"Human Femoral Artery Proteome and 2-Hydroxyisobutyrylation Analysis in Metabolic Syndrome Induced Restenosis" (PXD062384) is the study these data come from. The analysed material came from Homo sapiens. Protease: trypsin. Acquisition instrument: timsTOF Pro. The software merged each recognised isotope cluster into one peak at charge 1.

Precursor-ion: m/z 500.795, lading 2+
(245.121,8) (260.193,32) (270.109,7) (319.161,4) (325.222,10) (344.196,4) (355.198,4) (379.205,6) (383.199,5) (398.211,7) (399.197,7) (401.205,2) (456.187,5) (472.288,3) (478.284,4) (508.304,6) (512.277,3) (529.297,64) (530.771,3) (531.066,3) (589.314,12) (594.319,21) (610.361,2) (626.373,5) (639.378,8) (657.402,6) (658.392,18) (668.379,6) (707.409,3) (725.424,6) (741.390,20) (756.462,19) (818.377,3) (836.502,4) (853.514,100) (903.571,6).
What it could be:
1. FPVKPGDLK: very strong, 99%
Monoisotopic mass: 999.5753 Da; Bond coverage: 6 of 8; Protein match: Cullin-4A (CUL4A, Q13619); Location: 725-733; Species: Homo sapiens
Fragment annotation:
(245.121,8)(unknown) (260.193,32)(y2) (270.109,7)(internal PGD) (319.161,4)(unknown) (325.222,10)(internal PVK) (344.196,4)(b3) (355.198,4)(unknown) (379.205,6)(unknown) (383.199,5)(unknown) (398.211,7)(unknown) (399.197,7)(unknown) (401.205,2)(unknown) (456.187,5)(unknown) (472.288,3)(b4) (478.284,4)(unknown) (508.304,6)(unknown) (512.277,3)(y5-NH3) (529.297,64)(y5) (530.771,3)(unknown) (531.066,3)(unknown) (589.314,12)(unknown) (594.319,21)(unknown) (610.361,2)(unknown) (626.373,5)(b6) (639.378,8)(y6-H2O) (657.402,6)(y6) (658.392,18)(unknown) (668.379,6)(unknown) (707.409,3)(unknown) (725.424,6)(unknown) (741.390,20)(b7) (756.462,19)(y7) (818.377,3)(unknown) (836.502,4)(unknown) (853.514,100)(y8) (903.571,6)(unknown).